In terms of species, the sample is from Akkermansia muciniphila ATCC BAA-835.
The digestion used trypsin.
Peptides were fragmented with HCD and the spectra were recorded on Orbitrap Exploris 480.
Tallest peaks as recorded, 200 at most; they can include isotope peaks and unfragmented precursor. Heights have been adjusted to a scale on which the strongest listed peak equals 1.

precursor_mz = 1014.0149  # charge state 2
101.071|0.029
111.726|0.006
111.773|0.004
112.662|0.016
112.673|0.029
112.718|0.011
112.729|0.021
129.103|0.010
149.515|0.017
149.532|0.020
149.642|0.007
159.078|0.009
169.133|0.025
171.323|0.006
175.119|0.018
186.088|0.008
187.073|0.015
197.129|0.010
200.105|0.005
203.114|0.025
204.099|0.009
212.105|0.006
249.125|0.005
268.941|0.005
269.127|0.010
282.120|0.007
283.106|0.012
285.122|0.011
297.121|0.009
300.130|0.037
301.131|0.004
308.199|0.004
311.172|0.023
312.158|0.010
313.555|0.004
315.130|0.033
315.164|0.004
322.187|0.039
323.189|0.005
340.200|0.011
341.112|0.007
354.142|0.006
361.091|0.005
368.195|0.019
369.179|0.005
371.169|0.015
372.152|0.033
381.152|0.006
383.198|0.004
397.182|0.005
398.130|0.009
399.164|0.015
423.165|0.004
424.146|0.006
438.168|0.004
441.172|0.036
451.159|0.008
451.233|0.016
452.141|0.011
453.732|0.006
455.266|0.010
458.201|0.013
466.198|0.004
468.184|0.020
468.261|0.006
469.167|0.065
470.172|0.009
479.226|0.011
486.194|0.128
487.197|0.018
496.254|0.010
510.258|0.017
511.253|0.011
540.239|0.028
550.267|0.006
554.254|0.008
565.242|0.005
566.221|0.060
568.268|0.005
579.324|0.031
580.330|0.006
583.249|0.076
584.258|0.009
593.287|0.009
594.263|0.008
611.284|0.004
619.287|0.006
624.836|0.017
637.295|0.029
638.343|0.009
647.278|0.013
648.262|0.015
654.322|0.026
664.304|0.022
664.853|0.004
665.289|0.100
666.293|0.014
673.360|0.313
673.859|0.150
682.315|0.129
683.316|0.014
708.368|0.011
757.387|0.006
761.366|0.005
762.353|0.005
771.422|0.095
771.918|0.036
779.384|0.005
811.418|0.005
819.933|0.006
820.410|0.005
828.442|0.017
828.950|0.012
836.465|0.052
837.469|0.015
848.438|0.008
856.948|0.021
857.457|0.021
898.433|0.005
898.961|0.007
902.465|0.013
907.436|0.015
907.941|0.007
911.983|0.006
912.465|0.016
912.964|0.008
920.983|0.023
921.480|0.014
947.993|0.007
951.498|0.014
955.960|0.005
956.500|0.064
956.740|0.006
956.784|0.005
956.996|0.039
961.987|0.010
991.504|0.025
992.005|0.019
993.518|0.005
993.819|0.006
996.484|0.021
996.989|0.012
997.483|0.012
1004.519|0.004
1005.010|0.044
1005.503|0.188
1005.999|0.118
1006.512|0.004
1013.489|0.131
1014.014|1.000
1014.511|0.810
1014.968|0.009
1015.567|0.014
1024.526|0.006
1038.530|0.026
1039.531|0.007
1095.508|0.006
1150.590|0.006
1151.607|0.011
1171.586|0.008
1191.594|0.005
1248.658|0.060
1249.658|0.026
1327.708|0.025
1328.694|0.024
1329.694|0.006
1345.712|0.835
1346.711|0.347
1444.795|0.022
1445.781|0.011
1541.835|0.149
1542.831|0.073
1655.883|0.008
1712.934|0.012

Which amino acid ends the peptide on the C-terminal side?
R (arginine).

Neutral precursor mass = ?
By the relation M = (m/z − 1.00728) × 2, M is 2026.015 Da.

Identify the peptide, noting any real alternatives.
1. DAQGNPVPPLSDKEKEFR (prob. 99%)

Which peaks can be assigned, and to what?
- 101.07: immonium Q
- 159.08: a2
- 169.13: internal-PV-CO
- 175.12: y1
- 186.09: internal-QG
- 187.07: b2
- 197.13: internal-PV
- 200.11: internal-AQ
- 212.11: internal-NP
- 269.13: internal-GNP
- 297.12: b3-H2O
- 300.13: internal-QGN
- 301.13: internal-QGN isotope
- 308.20: internal-PPL
- 311.17: internal-NPV
- 315.13: b3
- 322.19: y2
- 323.19: y2 isotope
- 354.14: b4-H2O
- 368.20: internal-GNPV
- 371.17: internal-AQGN
- 372.15: b4
- 397.18: internal-QGNP
- 451.23: y3
- 458.20: a5
- 468.18: b5-H2O
- 469.17: b5-NH3
- 470.17: b5-NH3 isotope
- 486.19: b5
- 487.20: b5 isotope
- 510.26: internal-PPLSD
- 565.24: b6-H2O
- 566.22: b6-NH3
- 579.32: y4
- 580.33: y4 isotope
- 583.25: b6
- 584.26: b6 isotope
- 624.84: y10 2+
- 654.32: a7
- 664.30: b7-H2O
- 664.85: y11-NH3 2+
- 665.29: b7-NH3
- 666.29: b7-NH3 isotope
- 673.36: y11 2+
- 673.86: y11 2+ isotope
- 682.32: b7
- 683.32: b7 isotope
- 708.37: y5
- 761.37: b8-H2O
- 771.42: y13 2+
- 771.92: y13 2+ isotope
- 819.93: y14-NH3 2+
- 828.44: y14 2+
- 828.95: y14 2+ isotope
- 836.47: y6
- 837.47: y6 isotope
- 848.44: y15-NH3 2+
- 856.95: y15 2+
- 857.46: y15 2+ isotope
- 911.98: y16-H2O 2+
- 912.47: y16-NH3 2+
- 912.96: y16-NH3 2+ isotope
- 920.98: y16 2+
- 921.48: y16 2+ isotope
- 947.99: y17-NH3 2+
- 951.50: y7
- 956.50: y17 2+
- 957.00: y17 2+ isotope
- 1005.01: p-H2O 2+
- 1005.50: p-NH3 2+
- 1006.00: p-NH3 2+ isotope
- 1014.01: p 2+
- 1014.51: p 2+ isotope
- 1038.53: y8
- 1039.53: y8 isotope
- 1151.61: y9
- 1248.66: y10
- 1249.66: y10 isotope
- 1327.71: y11-H2O
- 1328.69: y11-NH3
- 1329.69: y11-NH3 isotope
- 1345.71: y11
- 1346.71: y11 isotope
- 1444.80: y12
- 1541.84: y13
- 1542.83: y13 isotope
- 1655.88: y14